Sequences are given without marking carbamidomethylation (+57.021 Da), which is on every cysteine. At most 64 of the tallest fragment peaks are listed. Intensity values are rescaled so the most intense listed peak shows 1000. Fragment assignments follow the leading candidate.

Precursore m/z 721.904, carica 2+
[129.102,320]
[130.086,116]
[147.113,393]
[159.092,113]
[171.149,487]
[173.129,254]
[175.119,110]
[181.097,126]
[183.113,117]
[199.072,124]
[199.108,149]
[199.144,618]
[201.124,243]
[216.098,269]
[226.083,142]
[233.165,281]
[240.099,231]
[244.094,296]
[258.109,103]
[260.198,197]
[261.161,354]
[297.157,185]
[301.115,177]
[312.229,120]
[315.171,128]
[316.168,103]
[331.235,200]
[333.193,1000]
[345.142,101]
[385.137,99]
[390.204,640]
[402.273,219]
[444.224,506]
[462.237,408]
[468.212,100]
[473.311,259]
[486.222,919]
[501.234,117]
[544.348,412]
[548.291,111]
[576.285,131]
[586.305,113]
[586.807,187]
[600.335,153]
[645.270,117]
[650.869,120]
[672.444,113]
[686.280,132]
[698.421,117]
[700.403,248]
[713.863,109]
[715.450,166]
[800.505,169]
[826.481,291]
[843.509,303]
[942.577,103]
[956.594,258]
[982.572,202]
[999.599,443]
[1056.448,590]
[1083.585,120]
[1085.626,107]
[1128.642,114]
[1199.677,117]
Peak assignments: 147.113 [y1 +K]; 260.198 [y2 +L]; 331.235 [y3 +A]; 402.273 [y4 +A]; 473.311 [y5 +A]; 544.348 [y6 +A]; 715.450 [y7 +K[Carbamyl]]; 843.509 [y8 +Q]; 942.577 [y9 +V]; 999.599 [y10 +G]; 1128.642 [y11 +E]; 201.124 [b2 +VT]; 315.171 [b3 +N]; 501.234 [b5 +EG]; 129.102 [y1-H2O]; 130.086 [y1-NH3]; 698.421 [y7-NH3]; 826.481 [y8-NH3]; 982.572 [y10-NH3]; 183.113 [b2-H2O]; 297.157 [b3-H2O]; 173.129 [a2]; 301.115 [internal-NEG]; 345.142 [internal-TNE]
Candidate peptides:
1) VTNEGVQK[Carbamyl]AAAALK [highly likely]
PTMs: carbamylation on K8 | Chemical formula: C61H107N19O21 | Cleavages seen: 12 of 13 | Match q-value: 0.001 | Residues the ladder does not order: V1-T2

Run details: Sample organism: Arabidopsis thaliana. Label-free proteomics of Arabidopsis seedlings overexpressing AtYchF1 or AtRPS7 in their respective knockdown mutant backgrounds. Lines expressing interaction-deficient mutant forms are included to assess the functional significance of the YchF1–RPS7 interaction, with Columbia wild type as a control. The sample: material: whole seedlings; time: 11 days old. Proteins were subjected to digestion with trypsin. Instrument: Orbitrap Fusion Lumos, HCD.